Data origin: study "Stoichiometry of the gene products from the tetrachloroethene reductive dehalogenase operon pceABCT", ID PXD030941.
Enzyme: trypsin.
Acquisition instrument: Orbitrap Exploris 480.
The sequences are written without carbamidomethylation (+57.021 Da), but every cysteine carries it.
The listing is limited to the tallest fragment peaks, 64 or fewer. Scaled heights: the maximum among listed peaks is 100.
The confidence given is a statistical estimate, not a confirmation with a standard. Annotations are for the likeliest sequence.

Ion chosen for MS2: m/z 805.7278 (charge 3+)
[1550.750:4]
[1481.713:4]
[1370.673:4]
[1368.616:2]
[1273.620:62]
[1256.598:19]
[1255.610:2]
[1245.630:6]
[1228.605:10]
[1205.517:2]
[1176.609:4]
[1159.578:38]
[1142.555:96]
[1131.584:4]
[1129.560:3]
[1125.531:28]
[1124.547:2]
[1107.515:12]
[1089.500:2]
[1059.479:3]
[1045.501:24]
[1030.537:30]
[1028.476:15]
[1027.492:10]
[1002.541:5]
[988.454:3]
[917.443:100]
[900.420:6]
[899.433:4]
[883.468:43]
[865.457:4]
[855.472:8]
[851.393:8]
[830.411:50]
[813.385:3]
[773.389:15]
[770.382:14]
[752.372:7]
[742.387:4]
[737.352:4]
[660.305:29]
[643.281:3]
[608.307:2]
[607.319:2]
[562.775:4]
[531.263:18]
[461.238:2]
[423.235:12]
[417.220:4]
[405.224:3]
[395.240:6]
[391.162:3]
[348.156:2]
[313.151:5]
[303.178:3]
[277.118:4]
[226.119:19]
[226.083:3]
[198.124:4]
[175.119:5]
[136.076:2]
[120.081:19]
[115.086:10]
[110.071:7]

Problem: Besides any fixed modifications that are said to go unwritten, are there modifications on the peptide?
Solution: No, none.

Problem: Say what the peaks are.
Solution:
175.119,y1
303.178,y2
417.220,y3
531.263,y4
660.305,y5
773.389,y6
830.411,y7
917.443,y8
1045.501,y9
1142.555,y10
1256.598,y11
423.235,b4
607.319,b6
770.382,b7
883.468,b8
1030.537,b9
1159.578,b10
1273.620,b11
1370.673,b12
643.281,y5-17
813.385,y7-17
899.433,y8-18
900.420,y8-17
1027.492,y9-18
1028.476,y9-17
1124.547,y10-18
1125.531,y10-17
562.775,y10-18(2+)
1368.616,y12-17
988.454,y17-17(2+)
1107.515,y19-17(2+)
405.224,b4-18
752.372,b7-18
865.457,b8-18
1255.610,b11-18
1481.713,b13-17
395.240,a4
742.387,a7
855.472,a8
1002.541,a9
1131.584,a10
1245.630,a11
198.124,internal PQ-28
226.119,internal PQ
277.118,internal FE
313.151,internal PQS
348.156,internal PSY
391.162,internal FEN
461.238,internal PSYL
608.307,internal PSYLF
737.352,internal PSYLFE
110.071,imm H
120.081,imm F
136.076,imm Y

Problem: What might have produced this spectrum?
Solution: ALTHPSYLFENPQSGLENNQR
Estimated confidence: 99%

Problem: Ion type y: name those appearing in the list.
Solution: y1, y2, y3, y4, y5, y6, y7, y8, y9, y10 and y11.

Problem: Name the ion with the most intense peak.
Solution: m/z 917.443 is assigned as y8, that is, the last 8 residues (SGLENNQR), charge 1+.

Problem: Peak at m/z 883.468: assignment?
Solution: The ion b8 gives the peak at m/z 883.468; it corresponds to the first 8 residues (ALTHPSYL), charge 1+.

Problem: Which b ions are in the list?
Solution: b4, b6, b7, b8, b9, b10, b11 and b12.